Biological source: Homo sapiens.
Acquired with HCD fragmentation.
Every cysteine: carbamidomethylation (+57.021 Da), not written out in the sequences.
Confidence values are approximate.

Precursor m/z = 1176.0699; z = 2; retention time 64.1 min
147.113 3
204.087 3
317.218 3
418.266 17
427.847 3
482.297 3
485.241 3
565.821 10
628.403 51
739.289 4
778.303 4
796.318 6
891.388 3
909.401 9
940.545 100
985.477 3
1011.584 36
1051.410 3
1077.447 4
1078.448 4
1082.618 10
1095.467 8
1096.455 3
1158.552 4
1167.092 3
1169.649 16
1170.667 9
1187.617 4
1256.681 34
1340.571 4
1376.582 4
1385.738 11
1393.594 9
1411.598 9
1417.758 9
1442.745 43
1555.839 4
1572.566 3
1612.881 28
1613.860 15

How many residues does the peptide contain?
It has 24 residues.

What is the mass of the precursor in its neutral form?
A neutral mass of 2350.125 Da follows from (m/z − 1.00728) × 2.

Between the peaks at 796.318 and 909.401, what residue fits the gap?
Here the gap is 113.083, a match for leucine or isoleucine (L/I) with its residue mass of 113.084.

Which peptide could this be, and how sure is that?
SSFSSDQGLGESSAAPSQPITAVK (firm)

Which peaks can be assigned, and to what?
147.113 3 y1
204.087 3 n/a
317.218 3 y3
418.266 17 y4
427.847 3 n/a
482.297 3 internal-PITAV
485.241 3 n/a
565.821 10 n/a
628.403 51 y6
739.289 4 b7
778.303 4 b8-H2O
796.318 6 b8
891.388 3 b9-H2O
909.401 9 b9
940.545 100 y9
985.477 3 n/a
1011.584 36 y10
1051.410 3 n/a
1077.447 4 b11-H2O
1078.448 4 b11-NH3
1082.618 10 y11
1095.467 8 b11
1096.455 3 n/a
1158.552 4 n/a
1167.092 3 n/a
1169.649 16 y12
1170.667 9 n/a
1187.617 4 n/a
1256.681 34 y13
1340.571 4 b14
1376.582 4 n/a
1385.738 11 y14
1393.594 9 b15-H2O
1411.598 9 b15
1417.758 9 n/a
1442.745 43 y15
1555.839 4 y16
1572.566 3 n/a
1612.881 28 y17
1613.860 15 n/a

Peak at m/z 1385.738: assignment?
The peak at m/z 1385.738 comes from y14, that is, the last 14 residues (ESSAAPSQPITAVK), charge 1+.

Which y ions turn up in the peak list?
y1, y3, y4, y6, y9, y10, y11, y12, y13, y14, y15, y16 and y17.

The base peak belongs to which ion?
m/z 940.545: y9, the last 9 residues (PSQPITAVK), charge 1+.

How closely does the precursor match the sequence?
theoretical_mz=1176.0717; error=-1.5 ppm.